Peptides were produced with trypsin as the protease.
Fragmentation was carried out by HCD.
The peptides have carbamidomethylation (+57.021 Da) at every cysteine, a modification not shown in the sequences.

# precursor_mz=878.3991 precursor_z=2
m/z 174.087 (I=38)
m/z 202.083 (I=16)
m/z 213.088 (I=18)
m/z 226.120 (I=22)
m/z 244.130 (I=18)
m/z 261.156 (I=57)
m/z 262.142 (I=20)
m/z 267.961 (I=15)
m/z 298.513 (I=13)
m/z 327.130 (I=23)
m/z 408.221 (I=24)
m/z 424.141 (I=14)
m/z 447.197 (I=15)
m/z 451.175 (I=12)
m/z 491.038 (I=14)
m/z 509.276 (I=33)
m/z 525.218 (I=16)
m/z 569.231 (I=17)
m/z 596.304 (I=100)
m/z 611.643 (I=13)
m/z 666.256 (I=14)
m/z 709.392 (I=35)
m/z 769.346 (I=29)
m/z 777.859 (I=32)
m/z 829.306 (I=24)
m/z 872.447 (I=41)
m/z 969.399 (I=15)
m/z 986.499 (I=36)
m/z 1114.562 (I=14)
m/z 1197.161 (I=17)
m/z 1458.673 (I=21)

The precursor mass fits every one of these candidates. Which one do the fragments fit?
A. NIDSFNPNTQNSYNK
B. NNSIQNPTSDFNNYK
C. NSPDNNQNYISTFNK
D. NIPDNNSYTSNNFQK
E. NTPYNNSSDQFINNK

Best fit: C
Ion matches (b and y): 1 for A, 0 for B, 10 for C, 0 for D and 1 for E.

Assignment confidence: secure, 99%
Annotation: 174.087 -> a2, 202.083 -> b2, 213.088 -> int(PD), 244.130 -> y2-17, 261.156 -> y2, 327.130 -> int(PDN), 408.221 -> y3, 509.276 -> y4, 569.231 -> int(PDNNQ), 596.304 -> y5, 709.392 -> y6, 769.346 -> y13-17^2+, 777.859 -> y13^2+, 872.447 -> y7, 986.499 -> y8, 1114.562 -> y9